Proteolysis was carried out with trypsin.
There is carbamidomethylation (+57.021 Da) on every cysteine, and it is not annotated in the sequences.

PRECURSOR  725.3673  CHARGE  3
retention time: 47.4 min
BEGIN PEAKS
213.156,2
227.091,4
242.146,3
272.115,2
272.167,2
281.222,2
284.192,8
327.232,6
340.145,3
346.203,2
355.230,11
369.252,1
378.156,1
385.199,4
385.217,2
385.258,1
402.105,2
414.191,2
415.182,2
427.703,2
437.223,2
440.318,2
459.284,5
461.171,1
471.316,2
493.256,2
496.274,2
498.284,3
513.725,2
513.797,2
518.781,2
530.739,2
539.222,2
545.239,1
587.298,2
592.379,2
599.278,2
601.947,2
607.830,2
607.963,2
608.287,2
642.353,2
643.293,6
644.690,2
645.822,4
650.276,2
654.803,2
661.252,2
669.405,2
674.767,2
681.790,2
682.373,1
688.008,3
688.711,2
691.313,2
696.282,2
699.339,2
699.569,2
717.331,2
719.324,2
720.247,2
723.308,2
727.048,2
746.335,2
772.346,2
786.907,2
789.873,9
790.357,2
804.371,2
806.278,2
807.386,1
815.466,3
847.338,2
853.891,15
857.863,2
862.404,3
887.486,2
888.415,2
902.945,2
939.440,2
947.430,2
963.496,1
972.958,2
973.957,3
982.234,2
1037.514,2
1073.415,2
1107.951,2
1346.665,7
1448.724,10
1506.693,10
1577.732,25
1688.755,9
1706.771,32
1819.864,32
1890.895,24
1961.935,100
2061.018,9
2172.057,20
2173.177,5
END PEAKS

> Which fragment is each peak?
  346.203 y_3 +AQK
  459.284 y_4 +L
  815.466 y_7 +NEI
  1346.665 y_12
  1506.693 y_13 +C
  1577.732 y_14 +A
  1706.771 y_15 +E
  853.891 y_15++
  1819.864 y_16 +L
  1890.895 y_17 +A
  1961.935 y_18 +A
  2061.018 y_19 +V
  213.156 b_2 +LV
  284.192 b_3 +A
  355.230 b_4 +A
  1688.755 y_15-H2O
  972.958 y_18-NH3++

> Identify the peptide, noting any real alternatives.
* LVAALEACGCDKANEILAQK, very high

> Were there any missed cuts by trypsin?
1 (after K12).